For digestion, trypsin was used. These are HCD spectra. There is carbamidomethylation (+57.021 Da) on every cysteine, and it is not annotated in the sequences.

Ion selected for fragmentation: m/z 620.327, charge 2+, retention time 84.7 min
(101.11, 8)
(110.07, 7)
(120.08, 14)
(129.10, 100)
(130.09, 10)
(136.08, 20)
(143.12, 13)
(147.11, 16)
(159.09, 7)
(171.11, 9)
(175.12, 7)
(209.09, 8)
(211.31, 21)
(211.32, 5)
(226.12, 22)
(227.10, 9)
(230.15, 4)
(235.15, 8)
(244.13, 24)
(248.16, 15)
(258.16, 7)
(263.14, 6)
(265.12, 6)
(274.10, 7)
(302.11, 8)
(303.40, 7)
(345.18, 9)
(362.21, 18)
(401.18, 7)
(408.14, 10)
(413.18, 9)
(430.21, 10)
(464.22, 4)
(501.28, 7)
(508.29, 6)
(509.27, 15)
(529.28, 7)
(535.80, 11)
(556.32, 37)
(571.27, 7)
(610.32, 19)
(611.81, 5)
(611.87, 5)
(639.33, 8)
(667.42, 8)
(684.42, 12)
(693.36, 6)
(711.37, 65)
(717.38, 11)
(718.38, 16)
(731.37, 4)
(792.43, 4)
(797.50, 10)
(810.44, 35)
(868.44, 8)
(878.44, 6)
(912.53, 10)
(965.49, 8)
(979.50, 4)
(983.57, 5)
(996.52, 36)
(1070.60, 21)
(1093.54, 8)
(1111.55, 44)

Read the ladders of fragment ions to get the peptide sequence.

For precursor m/z 620.327 and charge 2+: neutral mass 1238.639 Da.

Series: y; read from: C-terminus; start: water plus a proton (19.018):
y1 147.11: +128.09 = K
y2 248.16: +101.05 = T
y3 362.21: +114.05 = N
y4 509.27: +147.06 = F
y5 610.32: +101.05 = T
y6 711.37: +101.05 = T
y7 810.44: +99.07 = V
y8 996.52: +186.08 = W
y9 1111.55: +115.03 = D
From the end of the y ladder to the whole peptide (MH+): 128.10 = K

b fragments, read from the N-terminus, starting with one proton (1.007):
b2 244.13: +243.12 = a mass that would fit D + K, or R + S
b3 430.21: +186.08 = W
b4 529.28: +99.07 = V
b6 731.37: +202.09 = a mass that would fit A + M, or T + T
b7 878.44: +147.07 = F
b9 1093.54: +215.10 = a mass that would fit N + T, or Q + S
Taking water and the last b ion from MH+ leaves 128.10 = K

matched_peptide = KDWVTTFNTK; calculated_mass = 1238.630 Da.

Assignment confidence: almost certain
Peaks accounted for: 129.10: y1-H2O | 711.37: y6 | 1111.55: y9 | 996.52: y8 | 810.44: y7 | 244.13: b2 | 226.12: b2-H2O | 610.32: y5 | 362.21: y3 | 147.11: y1 | 509.27: y4 | 248.16: y2 | 120.08: F immonium | 430.21: b3 | 130.09: y1-NH3 | 227.10: b2-NH3 | 413.18: b3-NH3 | 345.18: y3-NH3 | 302.11: int DW | 1093.54: b9 | 101.11: a1 | 159.09: W immonium | 529.28: b4 | 401.18: int DWV | 501.28: a4 | 693.36: y6-H2O | 878.44: b7 | 611.81: precursor-NH3++ | 230.15: y2-H2O | 464.22: int TTFN | 792.43: y7-H2O | 731.37: b6 | 979.50: y8-NH3